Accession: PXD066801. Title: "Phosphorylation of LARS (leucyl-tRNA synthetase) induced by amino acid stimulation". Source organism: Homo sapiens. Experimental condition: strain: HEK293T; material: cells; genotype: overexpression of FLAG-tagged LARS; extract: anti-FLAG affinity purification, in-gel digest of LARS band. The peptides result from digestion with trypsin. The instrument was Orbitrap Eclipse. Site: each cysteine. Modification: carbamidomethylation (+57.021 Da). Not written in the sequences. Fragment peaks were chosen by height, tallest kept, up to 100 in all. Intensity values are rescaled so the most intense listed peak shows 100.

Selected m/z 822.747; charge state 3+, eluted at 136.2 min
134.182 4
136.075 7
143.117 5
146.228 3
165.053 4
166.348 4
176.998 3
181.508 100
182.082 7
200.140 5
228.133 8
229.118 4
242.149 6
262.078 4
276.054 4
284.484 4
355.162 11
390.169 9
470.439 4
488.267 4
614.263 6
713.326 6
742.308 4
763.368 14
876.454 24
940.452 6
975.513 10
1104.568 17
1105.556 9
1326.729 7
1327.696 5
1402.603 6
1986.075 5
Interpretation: LM[+15.9949]EPIYLVEIQCPEQVVGGIY
Estimated probability: 90%
Formula: C112H176N24O34S2 | Taxon: Homo sapiens | Stretches of unproven order: L1-E3, P4-Y6, I10-I20
Peak identities: 876.454 is b_7; 1104.568 is b_9; 763.368 is b_6; 355.162 is internal PEQ; 975.513 is b_8; 390.169 is b_3; 228.133 is internal GGI; 136.075 is immonium Y; 182.082 is y_1; 1327.696 is b_11-H2O